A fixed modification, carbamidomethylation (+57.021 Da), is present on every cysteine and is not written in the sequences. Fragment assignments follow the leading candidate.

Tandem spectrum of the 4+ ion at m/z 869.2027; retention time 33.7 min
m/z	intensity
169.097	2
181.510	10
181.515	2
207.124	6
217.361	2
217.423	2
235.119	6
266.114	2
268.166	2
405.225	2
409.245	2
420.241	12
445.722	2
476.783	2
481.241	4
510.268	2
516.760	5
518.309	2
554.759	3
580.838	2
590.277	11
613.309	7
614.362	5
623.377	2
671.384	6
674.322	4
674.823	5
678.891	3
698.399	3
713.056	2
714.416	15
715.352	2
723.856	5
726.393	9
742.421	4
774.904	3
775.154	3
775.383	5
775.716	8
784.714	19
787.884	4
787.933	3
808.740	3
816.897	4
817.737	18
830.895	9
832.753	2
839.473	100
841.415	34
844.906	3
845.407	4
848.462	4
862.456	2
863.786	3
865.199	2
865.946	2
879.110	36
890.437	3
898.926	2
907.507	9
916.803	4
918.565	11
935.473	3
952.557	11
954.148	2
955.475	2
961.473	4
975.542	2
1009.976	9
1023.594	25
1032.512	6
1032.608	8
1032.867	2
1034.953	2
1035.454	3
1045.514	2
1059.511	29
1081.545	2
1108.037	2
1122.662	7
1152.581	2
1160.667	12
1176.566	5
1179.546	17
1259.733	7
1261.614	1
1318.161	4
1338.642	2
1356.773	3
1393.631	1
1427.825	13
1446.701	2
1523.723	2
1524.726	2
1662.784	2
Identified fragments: y6 = 614.362, y7 = 671.384, y8 = 742.421, y9 = 839.473, y9^2 = 420.241, y10 = 952.557, y10^2 = 476.783, y11 = 1023.594, y12 = 1122.662, y13 = 1259.733, y14 = 1356.773, y14^2 = 678.891, y19^2 = 907.507, y29^3 = 916.803, b3 = 266.114, b6 = 613.309, b7 = 726.393, b11 = 1081.545, b12 = 1152.581, b14 = 1338.642, b16 = 1523.723, b17^2 = 830.895, b21^2 = 1009.976, b22^2 = 1059.511, b23^2 = 1108.037, b24^2 = 1176.566, b24^3 = 784.714, b25^3 = 817.737, b26^2 = 1261.614, b26^3 = 841.415, b27^2 = 1318.161, b27^3 = 879.110, b30^3 = 954.148, b19-18^2 = 898.926, a7 = 698.399, internal-PA = 169.097, internal-PH-28 = 207.124, internal-PH = 235.119, internal-GPL = 268.166, internal-PHVA = 405.225, internal-PHVAL = 518.309, b16 M+1 = 1524.726
Sequence: (pyro)-QGPLPHLPNSGAGEQGHPGGFVPHVALPAGPTLAGR, 0.99
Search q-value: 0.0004
Source protein: Uncharacterized protein (CHLRE_06g302250v5, A0A2K3DR52)
Residues: 912-947
Measured neutral mass: 3472.782 Da
Residues the ladder does not order: Q1-P3, L4-H6, P8-G11, G13-E14, Q15-G16, P18-F21, P31-R36
Apparently also in the isolation window: LVDHGPEAAAAM(ox)PAVQNPVVTLYVK (3+), giving y3 = 409.245, y5 = 623.377, b9 = 890.437, y8 = 918.565, b10 = 961.473, b11 = 1032.512, y9 = 1032.608, y10 = 1160.667, b12 = 1179.546, y13 = 1427.825, b15 = 1446.701

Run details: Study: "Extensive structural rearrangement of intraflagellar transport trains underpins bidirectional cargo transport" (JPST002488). The sample was sourced from Chlamydomonas reinhardtii. The sample: strain: CC-4422 (dhc1b-3, mt+); genotype: dhc1b-3 temperature-sensitive dynein-2 heavy chain mutant; material: cilia; treatment: 34 °C for 10 hours, in situ DSSO cross-linking; medium: Tris-acetate-phosphate (TAP); extract: DSSO cross-linked peptides, size exclusion chromatography fraction; fraction: SEC A4. For digestion, trypsin was used. The experiment used Orbitrap Eclipse as its mass spectrometer.